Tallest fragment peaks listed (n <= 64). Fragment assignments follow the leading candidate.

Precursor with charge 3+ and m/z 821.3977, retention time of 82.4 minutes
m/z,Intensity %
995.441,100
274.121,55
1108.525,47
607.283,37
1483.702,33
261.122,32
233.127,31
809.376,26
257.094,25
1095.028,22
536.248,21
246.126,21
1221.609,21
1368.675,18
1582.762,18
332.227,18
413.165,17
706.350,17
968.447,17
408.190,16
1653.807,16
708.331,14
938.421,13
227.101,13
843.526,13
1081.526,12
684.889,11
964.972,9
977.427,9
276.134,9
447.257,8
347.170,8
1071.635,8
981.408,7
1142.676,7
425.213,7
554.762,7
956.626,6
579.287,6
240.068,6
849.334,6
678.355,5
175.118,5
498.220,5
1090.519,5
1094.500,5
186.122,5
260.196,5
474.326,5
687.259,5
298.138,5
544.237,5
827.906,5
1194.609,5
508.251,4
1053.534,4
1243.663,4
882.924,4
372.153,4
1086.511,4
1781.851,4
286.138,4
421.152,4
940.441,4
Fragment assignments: y9 (995.441), b2 (274.121), y10 (1108.525), y5 (607.283), y13 (1483.702), int(PY) (261.122), int(PY-CO) (233.127), y19^2 (1095.028), int(PYFQ) (536.248), a2 (246.126), y11 (1221.609), y12 (1368.675), y14 (1582.762), y3 (332.227), int(PYFQAV) (706.350), int(PYF) (408.190), y6 (708.331), y8 (938.421), y17^2 (964.972), y9-H2O (977.427), int(FQ) (276.134), y4 (447.257), int(FQA) (347.170), y10^2 (554.762), y9^2 (498.220), y10-H2O (1090.519), b9 (1094.500), int(GK) (186.122), y16-NH3^2 (882.924), y19-NH3^2 (1086.511), y16 (1781.851), int(AVD) (286.138), int(C[Carbamidomethyl]PY) (421.152)
Top candidate: IC[Carbamidomethyl]PYFQAVDFLIGETTC[Carbamidomethyl]DGKK
Assignment confidence: 99%
Alternatives: none in contention
Modifications: carbamidomethylation on C2 and carbamidomethylation on C17
Precursor mass error: +2.2 ppm
Intensity explained: 70%
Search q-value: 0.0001
Measured neutral mass: 2461.171 Da
Order not fixed by the main ion series: I1-C2, P3-Y4, Q6-A7, E14-T15, G19-K21

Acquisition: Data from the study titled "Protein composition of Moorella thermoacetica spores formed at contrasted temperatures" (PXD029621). The analysed material came from Moorella thermoacetica ATCC 39073. The sample: strain: ATCC 39073; material: spores; treatment: sporulation at 55 °C; medium: meat liver agar; extract: total spore protein extract. Protease used: trypsin. The peptide ions were fragmented by HCD; the mass spectrometer was Exactive Plus.